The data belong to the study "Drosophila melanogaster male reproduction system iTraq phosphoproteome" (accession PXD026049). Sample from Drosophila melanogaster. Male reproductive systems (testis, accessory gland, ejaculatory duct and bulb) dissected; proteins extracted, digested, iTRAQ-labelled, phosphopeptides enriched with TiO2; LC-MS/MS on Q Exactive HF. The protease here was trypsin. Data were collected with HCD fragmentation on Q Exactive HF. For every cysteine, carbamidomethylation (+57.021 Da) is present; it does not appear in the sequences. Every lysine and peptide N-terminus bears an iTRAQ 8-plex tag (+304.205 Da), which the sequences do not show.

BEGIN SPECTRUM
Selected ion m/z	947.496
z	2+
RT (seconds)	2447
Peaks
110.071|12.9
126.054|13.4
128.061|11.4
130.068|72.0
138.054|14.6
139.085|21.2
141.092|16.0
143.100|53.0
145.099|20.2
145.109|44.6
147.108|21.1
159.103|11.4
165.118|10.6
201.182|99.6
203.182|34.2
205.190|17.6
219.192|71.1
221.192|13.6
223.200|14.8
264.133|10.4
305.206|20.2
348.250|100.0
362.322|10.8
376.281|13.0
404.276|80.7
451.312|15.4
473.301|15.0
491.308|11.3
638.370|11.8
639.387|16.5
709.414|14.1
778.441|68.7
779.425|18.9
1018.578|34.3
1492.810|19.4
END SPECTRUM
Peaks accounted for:
ion	m/z
b1	404.276
b5-H3PO4	778.441
y7	1018.578
cleaved tag	305.206
y3	639.387
y1	451.312
b2-H2O	473.301
b4	709.414
a1	376.281
b3	638.370
b2	491.308
Putative peptide: VSFAS[Phospho]PPNATSK
Confidence: 0.99
Modified residues: phosphorylation on S5
Theoretical neutral mass: 1892.9859 Da
Intensity explained: 29%
Bond coverage: 7 of 11
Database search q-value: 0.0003
Protein: Secretory 16, isoform I (Sec16, X2JEM2)
Location: 1638-1649
Observed mass: 1892.977 Da
Residues the ladder does not order: P6-A9, T10-S11